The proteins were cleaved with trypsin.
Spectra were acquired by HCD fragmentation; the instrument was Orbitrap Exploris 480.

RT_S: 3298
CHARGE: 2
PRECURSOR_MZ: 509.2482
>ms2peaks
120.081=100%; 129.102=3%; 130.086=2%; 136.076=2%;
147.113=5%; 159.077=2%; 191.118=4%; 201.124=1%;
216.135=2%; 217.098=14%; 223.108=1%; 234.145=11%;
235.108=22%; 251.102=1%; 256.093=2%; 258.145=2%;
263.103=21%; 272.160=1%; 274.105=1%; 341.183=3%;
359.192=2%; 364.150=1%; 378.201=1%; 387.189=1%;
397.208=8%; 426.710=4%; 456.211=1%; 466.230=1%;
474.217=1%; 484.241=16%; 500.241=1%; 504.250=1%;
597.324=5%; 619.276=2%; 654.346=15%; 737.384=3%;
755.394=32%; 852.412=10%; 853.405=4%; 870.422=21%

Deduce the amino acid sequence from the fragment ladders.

The neutral mass is 1016.482 Da for the 2+ precursor at m/z 509.2482.

y ions read from the C-terminal end; the starting point is water plus a proton (19.018):
y1 147.113: +128.095 = K
y2 234.145: +87.032 = S
y3 397.208: +163.063 = Y
y4 484.241: +87.033 = S
y5 597.324: +113.083 = L/I
y6 654.346: +57.022 = G
y7 755.394: +101.048 = T
y8 870.422: +115.028 = D
Step from the last y ion to MH+: 147.07 = F

b-ion ladder, read starting at the N-terminus, from a single proton (1.007):
b2 263.103: +262.096 = a gap consistent with D + F, or M + M
b3 364.150: +101.047 = T

The sequence assigned to this spectrum is FDTGLSYSK, and its computed mass is 1016.481 Da. Caveat: nothing in these steps tells L from I.

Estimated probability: 0.99
Fragment annotation:
120.08  Imm-F
129.10  y1-H2O
130.09  y1-NH3
136.08  Imm-Y
147.11  y1
159.08  int TG
201.12  int LS
216.14  y2-H2O
223.11  int SY-CO
234.15  y2
235.11  a2
251.10  int SY
256.09  int DTG-H2O
258.15  int GLS
263.10  b2
272.16  int TGL
274.11  int DTG
359.19  int TGLS
364.15  b3
378.20  y7++
387.19  int DTGL
397.21  y3
426.71  y8-H2O++
466.23  y4-H2O
484.24  y4
500.24  p-H2O++
597.32  y5
654.35  y6
737.38  y7-H2O
755.39  y7
852.41  y8-H2O
870.42  y8